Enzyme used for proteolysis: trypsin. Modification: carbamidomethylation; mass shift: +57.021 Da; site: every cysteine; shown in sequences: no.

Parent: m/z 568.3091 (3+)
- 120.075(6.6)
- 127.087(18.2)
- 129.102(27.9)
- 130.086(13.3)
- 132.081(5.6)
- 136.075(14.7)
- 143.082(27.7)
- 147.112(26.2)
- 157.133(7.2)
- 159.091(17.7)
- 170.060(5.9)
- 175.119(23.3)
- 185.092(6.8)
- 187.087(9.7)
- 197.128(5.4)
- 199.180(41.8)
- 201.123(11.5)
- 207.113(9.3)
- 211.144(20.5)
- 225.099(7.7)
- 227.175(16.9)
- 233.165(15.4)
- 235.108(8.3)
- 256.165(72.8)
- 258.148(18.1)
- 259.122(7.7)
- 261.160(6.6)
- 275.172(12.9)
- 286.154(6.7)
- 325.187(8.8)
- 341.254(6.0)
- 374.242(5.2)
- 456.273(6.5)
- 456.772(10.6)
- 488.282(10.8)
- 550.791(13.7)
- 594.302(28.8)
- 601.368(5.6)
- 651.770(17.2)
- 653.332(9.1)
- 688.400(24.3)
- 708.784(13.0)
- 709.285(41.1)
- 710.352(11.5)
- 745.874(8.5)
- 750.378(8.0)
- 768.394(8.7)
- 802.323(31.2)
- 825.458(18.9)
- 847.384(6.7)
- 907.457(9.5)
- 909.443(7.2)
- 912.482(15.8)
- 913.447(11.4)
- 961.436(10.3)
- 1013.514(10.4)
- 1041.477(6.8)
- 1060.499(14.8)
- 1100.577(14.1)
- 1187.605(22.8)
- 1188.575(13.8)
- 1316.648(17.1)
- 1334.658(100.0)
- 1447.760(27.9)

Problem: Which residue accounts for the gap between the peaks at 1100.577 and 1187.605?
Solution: A difference of 87.028 is observed; it matches serine (S), residue mass 87.032.

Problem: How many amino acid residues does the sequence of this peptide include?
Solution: It has 16 residues.

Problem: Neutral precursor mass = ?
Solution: 1701.905 Da. Working: subtract the proton mass 1.00728 from the m/z, then multiply by 3.

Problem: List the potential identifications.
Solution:
  AALIFSSTSHSINVQK | 0.99

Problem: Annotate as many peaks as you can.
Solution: y1-H2O 129.102 | y1-NH3 130.086 | b2 143.082 | y1 147.112 | int. LI-CO 199.180 | int. SI 201.123 | int. FS-CO 207.113 | int. SH 225.099 | int. LI 227.175 | int. IF-CO 233.165 | int. FS 235.108 | b3 256.165 | y2-NH3 258.148 | int. IF 261.160 | y2 275.172 | y3 374.242 | y4 488.282 | y10++ 550.791 | y11++ 594.302 | y5 601.368 | y6 688.400 | y7 825.458 | y8 912.482 | y10 1100.577 | y11 1187.605 | y12-H2O 1316.648 | y12 1334.658 | y13 1447.760